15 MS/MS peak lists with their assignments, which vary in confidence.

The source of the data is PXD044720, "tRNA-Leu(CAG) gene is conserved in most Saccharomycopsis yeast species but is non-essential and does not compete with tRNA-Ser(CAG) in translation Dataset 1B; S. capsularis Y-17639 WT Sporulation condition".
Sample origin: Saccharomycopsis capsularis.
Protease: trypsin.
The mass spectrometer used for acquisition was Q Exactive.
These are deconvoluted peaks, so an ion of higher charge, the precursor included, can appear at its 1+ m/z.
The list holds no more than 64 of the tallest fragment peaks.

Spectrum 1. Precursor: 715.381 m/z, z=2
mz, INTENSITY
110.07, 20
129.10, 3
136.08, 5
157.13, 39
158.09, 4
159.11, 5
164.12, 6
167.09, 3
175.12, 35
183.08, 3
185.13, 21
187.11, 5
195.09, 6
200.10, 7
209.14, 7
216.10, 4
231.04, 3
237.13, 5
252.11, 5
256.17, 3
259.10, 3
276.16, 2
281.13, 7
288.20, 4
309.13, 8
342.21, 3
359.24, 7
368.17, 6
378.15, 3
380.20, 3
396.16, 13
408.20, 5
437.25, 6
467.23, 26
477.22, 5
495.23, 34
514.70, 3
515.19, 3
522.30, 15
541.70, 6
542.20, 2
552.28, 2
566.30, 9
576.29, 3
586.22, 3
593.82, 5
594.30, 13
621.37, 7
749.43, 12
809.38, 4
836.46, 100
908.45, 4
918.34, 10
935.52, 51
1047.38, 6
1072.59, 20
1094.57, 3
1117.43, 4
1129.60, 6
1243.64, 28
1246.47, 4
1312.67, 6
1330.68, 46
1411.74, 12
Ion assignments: none
Proposed peptide: no reliable match

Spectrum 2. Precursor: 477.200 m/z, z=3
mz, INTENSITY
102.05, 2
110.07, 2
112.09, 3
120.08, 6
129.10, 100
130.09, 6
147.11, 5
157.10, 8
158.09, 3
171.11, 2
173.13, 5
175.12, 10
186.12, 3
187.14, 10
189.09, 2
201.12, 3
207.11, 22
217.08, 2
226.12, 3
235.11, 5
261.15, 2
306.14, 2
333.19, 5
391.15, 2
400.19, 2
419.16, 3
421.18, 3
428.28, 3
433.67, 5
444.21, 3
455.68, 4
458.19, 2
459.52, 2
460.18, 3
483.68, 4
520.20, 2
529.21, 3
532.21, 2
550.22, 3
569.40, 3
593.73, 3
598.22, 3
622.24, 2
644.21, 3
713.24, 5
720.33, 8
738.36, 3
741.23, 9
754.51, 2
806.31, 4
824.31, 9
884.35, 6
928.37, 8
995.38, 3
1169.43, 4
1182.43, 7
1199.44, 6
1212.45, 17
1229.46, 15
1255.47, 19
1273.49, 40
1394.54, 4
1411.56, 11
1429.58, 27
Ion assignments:
ion	m/z
a2	129.10
y11	1273.49
parent	1429.58
b12	1255.47
y1	175.12
y7-NH3	824.31
b2	157.10
y8	928.37
y3	333.19
y10-NH3	1169.43
y8-H2O 2+	455.68
b3-H2O	226.12
imm(R-NH3)	112.09
y10 2+	593.73
y9 2+	529.21
y1-NH3	158.09
y12 3+	458.19
int. SE	217.08
imm(E)	102.05
y9-H2O 2+	520.20
int. SE-CO	189.09
Proposed peptide: GVSEESNLNETGR with a calcium ion in place of two protons (+37.947 Da) (unlocalised), 90%

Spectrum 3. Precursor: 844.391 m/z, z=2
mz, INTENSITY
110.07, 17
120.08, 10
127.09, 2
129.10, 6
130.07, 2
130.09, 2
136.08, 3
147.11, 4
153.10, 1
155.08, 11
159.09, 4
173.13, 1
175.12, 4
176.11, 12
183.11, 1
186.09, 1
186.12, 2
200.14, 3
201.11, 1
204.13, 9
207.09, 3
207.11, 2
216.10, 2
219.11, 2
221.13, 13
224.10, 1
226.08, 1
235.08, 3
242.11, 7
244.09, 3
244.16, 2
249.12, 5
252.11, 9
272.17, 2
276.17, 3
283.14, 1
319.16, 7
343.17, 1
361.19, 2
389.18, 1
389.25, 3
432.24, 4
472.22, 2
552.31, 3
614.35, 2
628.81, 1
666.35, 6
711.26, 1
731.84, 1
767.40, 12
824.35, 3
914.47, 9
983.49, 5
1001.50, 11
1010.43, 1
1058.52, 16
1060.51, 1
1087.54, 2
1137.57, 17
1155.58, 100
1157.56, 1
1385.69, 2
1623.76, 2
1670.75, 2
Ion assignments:
ion	m/z
imm(H)	110.07
b2	252.11
y2	204.13
y3	319.16
y1-H2O	129.10
imm(W)	159.09
y4	432.24
y1	147.11
b2-NH3	235.08
b7	824.35
y1-NH3	130.09
y6-CH4SO	614.35
y2-H2O	186.12
b8	1010.43
b6	711.26
Proposed peptide: HNTAD(+57.02)DLWM(+15.99)VIDGK, 35%; HNTADD(+57.02)LWM(+15.99)VIDGK, 35%

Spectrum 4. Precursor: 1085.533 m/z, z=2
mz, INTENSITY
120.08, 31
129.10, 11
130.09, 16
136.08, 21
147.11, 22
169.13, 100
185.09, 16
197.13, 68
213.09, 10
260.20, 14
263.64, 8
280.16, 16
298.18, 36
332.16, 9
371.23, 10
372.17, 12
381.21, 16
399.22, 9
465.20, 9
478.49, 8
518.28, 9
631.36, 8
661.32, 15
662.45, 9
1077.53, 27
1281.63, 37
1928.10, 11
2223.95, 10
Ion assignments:
ion	m/z
a2	169.13
b2	197.13
y11	1281.63
b3	298.18
imm(F)	120.08
y9	1077.53
y1	147.11
imm(Y)	136.08
b3-H2O	280.16
b4-H2O	381.21
int. PD-CO	185.09
y1-NH3	130.09
b6	661.32
y2	260.20
int. LEE	372.17
y1-H2O	129.10
y3-H2O	371.23
int. PD	213.09
int. TTFD	465.20
y4	518.28
b4	399.22
y5	631.36
Proposed peptide: PVTTFDEVGFPDYALEEIK, 99%
PTMs: none

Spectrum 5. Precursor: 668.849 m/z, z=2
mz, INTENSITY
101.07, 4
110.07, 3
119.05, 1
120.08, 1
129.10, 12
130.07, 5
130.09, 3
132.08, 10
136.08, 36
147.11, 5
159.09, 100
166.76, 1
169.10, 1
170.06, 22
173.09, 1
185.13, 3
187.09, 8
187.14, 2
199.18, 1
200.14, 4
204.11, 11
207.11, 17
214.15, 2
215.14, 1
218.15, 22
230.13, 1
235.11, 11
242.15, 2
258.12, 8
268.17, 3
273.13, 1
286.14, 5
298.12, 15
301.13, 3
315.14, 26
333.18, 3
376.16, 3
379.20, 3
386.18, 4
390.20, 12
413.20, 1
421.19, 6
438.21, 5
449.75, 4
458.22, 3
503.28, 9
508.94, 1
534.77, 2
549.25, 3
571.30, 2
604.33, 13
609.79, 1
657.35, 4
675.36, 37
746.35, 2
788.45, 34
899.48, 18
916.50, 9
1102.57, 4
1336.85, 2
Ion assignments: none
Proposed peptide: not identified

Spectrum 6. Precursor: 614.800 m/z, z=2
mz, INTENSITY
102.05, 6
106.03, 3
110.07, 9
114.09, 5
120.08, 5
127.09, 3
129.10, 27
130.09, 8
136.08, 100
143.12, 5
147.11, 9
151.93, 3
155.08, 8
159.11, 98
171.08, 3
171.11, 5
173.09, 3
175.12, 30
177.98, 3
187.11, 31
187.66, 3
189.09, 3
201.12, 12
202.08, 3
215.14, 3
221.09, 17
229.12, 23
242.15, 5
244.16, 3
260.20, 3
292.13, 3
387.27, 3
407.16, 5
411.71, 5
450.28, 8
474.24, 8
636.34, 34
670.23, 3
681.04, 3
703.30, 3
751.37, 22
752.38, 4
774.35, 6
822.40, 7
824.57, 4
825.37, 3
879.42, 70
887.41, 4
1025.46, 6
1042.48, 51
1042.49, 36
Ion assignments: none
Proposed peptide: unassigned

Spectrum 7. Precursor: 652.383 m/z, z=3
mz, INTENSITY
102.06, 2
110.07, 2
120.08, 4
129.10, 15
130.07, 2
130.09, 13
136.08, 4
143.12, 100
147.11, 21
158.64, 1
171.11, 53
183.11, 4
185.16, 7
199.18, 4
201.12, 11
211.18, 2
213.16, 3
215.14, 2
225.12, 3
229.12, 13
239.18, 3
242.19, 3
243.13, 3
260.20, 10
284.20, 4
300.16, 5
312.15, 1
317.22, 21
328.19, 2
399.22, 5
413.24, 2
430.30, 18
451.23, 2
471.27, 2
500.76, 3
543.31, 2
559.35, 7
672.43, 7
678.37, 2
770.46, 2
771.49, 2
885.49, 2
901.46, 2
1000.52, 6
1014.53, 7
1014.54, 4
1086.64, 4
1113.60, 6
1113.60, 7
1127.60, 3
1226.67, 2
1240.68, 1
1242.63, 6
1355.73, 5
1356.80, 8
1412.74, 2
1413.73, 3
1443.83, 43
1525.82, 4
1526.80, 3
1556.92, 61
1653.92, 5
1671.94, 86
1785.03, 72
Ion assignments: none
Proposed peptide: no peptide assigned

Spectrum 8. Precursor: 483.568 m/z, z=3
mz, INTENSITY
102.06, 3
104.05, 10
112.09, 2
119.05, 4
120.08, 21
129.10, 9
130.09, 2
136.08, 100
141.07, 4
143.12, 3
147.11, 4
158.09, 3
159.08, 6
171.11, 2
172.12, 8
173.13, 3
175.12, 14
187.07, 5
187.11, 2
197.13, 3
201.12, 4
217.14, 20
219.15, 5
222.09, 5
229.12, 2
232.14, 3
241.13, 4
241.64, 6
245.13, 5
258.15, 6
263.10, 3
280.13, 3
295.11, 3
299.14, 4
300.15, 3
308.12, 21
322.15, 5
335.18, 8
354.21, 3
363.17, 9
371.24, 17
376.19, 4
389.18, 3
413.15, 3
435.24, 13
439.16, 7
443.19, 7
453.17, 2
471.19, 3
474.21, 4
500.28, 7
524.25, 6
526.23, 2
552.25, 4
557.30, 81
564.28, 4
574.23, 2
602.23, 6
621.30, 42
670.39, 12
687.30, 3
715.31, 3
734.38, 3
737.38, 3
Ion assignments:
ion	m/z
imm(Y)	136.08
y5-CH4SO	557.30
y5	621.30
int. SGY	308.12
a2	217.14
y1	175.12
y6-CH4SO	670.39
imm(M)	104.05
y4-CH4SO	500.28
a5	524.25
y2-CH4SO	258.15
y2	322.15
b2	245.13
y4	564.28
b5	552.25
b4	389.18
int. SGYY	471.19
int. GE(+14.02)V	300.15
b6	715.31
y1-NH3	158.09
y6	734.38
imm(R-NH3)	112.09
Proposed peptide: MISGYYLGE(+14.02)VM(+15.99)R, 35%

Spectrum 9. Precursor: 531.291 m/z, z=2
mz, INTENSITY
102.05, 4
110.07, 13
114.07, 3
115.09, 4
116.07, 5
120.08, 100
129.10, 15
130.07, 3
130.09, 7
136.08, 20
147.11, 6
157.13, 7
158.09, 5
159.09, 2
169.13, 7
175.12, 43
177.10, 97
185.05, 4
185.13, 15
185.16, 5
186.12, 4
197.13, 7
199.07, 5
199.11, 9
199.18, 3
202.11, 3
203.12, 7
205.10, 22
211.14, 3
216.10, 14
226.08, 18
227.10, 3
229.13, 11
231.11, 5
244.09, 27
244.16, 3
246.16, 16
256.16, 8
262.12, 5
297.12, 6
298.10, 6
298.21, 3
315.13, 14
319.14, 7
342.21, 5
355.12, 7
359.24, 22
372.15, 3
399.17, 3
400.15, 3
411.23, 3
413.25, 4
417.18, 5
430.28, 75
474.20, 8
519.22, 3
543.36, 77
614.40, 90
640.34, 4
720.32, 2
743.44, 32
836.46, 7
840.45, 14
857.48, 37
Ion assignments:
ion	m/z
imm(F)	120.08
a2	177.10
y6	614.40
y5	543.36
y4	430.28
y8	857.48
y7	743.44
int. NE	244.09
y3	359.24
b2	205.10
int. NE-H2O	226.08
y2	246.16
int. AL	185.13
y8-NH3	840.45
int. NE-CO	216.10
int. NEA	315.13
y2-NH3	229.13
int. ALA	256.16
b3	319.14
int. AL-CO	157.13
int. NEA-H2O	297.12
int. FN	262.12
y3-NH3	342.21
y4-NH3	413.25
imm(E)	102.05
b5	519.22
int. LAL	298.21
Proposed peptide: GFNEALALGR(+14.02), 45%

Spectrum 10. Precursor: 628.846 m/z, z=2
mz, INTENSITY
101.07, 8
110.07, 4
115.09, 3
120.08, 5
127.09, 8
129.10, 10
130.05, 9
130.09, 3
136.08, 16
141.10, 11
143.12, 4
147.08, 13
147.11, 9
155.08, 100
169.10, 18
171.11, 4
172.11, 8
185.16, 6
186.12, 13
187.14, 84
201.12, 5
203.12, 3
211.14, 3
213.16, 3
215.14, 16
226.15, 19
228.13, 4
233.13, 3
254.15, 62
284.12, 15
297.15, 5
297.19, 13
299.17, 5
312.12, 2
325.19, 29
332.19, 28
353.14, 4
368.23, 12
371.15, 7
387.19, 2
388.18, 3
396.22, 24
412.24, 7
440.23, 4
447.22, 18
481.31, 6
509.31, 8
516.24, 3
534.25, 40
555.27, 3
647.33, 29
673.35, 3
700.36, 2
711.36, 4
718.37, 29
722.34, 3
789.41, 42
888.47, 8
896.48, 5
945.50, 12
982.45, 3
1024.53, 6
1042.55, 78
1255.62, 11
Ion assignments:
ion	m/z
int. PG	155.08
a2	187.14
y10	1042.55
int. PGV	254.15
y7	789.41
y4	534.25
y5	647.33
int. PGVA	325.19
y6	718.37
y2	332.19
int. PGVAA	396.22
y3	447.22
b2	215.14
y1	147.08
y9	945.50
y1-NH3	130.05
imm(Q)	101.07
int. PG-CO	127.09
y8	888.47
y10-H2O	1024.53
int. GVAA	299.17
int. LS	201.12
int. VA-CO	143.12
int. VA	171.11
int. GVA	228.13
y4-H2O	516.24
int. SDK(+57.02)	388.18
int. LP	211.14
y6-H2O	700.36
int. ALSD	387.19
Proposed peptide: TLPGVAALSDK(+57.02)Q, 75%

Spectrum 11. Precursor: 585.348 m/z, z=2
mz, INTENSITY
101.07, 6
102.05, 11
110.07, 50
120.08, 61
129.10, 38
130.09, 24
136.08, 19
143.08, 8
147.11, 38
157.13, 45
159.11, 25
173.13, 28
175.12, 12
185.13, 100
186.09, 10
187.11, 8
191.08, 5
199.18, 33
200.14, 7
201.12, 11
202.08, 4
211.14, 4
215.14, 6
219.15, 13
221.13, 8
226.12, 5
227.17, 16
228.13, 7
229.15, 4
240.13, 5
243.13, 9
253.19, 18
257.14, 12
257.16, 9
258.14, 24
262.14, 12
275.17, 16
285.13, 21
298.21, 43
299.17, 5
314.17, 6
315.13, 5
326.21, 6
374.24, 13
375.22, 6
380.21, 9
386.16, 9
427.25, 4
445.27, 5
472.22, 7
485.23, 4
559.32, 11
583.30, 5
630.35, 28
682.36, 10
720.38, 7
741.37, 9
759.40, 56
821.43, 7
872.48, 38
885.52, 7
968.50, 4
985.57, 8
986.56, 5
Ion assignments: none
Proposed peptide: not identified

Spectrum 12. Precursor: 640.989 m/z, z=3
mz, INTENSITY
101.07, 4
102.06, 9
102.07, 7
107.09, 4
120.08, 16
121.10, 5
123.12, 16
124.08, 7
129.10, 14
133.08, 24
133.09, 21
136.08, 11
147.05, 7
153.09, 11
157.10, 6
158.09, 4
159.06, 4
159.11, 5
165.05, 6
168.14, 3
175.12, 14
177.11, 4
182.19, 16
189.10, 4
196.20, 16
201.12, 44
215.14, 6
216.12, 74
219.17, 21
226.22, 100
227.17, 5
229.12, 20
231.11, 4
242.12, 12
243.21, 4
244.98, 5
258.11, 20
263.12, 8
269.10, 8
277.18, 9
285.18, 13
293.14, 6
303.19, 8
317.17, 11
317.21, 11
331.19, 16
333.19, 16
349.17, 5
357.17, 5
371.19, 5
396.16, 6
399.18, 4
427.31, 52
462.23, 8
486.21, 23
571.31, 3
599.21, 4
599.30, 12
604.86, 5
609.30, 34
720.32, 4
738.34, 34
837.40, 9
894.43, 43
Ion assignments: none
Proposed peptide: no peptide assigned

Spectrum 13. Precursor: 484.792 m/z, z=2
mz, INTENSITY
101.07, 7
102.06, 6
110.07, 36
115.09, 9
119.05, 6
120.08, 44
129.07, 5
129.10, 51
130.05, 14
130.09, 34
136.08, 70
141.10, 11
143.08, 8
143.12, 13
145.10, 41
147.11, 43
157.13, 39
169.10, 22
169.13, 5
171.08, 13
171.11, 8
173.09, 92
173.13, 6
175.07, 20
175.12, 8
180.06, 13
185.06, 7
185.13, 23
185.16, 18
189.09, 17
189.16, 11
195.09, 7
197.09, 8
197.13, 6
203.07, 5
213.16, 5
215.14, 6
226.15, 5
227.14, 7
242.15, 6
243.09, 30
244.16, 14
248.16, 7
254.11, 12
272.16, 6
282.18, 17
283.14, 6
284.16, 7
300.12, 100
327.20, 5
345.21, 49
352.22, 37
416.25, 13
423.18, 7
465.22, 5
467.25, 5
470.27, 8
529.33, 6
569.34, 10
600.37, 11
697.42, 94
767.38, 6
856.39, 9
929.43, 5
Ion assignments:
ion	m/z
y7	697.42
b2	173.09
y1-H2O	129.10
y3	345.21
y1	147.11
a2	145.10
y1-NH3	130.09
int. PAI	282.18
a3	244.16
y4	416.25
y6	600.37
y2	248.16
y5	529.33
b3	272.16
y3-H2O	327.20
Proposed peptide: TAVPAIAPTK, 99%
PTMs: none

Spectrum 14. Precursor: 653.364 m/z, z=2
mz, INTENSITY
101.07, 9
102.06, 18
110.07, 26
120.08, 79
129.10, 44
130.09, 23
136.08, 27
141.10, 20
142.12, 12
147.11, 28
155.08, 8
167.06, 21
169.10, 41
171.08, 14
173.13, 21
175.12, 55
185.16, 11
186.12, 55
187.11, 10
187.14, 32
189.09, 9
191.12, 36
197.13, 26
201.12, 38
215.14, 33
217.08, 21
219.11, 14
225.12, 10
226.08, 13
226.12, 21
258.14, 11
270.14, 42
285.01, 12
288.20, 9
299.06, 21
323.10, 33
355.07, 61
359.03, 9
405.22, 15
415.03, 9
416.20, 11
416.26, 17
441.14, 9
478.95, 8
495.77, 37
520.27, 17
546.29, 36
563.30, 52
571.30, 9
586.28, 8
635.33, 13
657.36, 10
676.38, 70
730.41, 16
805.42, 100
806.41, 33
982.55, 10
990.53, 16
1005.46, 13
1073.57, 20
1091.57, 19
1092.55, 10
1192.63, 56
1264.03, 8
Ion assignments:
ion	m/z
y7	805.42
y6	676.38
y10	1192.63
y1	175.12
y5	563.30
y8 2+	495.77
y9 2+	546.29
b2	215.14
a2	187.14
b2-H2O	197.13
y9-H2O	1073.57
y9	1091.57
imm(E)	102.06
y8	990.53
y3	405.22
int. GTV	258.14
b9-H2O	982.55
Proposed peptide: ITTK(+57.02)ELGTVMR, 75%

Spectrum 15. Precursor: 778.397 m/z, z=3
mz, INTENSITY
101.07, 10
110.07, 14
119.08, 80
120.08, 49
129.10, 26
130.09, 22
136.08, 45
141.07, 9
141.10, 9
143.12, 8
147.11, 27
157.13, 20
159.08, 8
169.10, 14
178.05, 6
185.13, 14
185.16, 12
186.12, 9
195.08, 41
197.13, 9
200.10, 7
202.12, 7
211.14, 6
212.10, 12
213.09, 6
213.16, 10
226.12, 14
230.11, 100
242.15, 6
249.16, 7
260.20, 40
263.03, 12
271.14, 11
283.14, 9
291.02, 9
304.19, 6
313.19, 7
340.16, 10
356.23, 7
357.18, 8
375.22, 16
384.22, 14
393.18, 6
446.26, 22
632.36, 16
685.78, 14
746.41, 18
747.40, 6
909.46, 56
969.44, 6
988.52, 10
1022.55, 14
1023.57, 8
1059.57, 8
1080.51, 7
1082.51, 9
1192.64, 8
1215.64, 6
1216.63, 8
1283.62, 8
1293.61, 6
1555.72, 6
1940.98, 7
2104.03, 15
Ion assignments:
ion	m/z
b2	230.11
y8	909.46
imm(F)	120.08
imm(Y)	136.08
y2	260.20
y1	147.11
y1-H2O	129.10
y4	446.26
y1-NH3	130.09
y7	746.41
y3	375.22
y6	632.36
y9	1022.55
b2-H2O	212.10
imm(Q)	101.07
int. TG-H2O	141.07
int. TG	159.08
a2	202.12
b3	393.18
b2-NH3	213.09
b13-H2O	1293.61
Proposed peptide: TQYGGGK(+57.02)STGFGLIYNSVADLK, 65%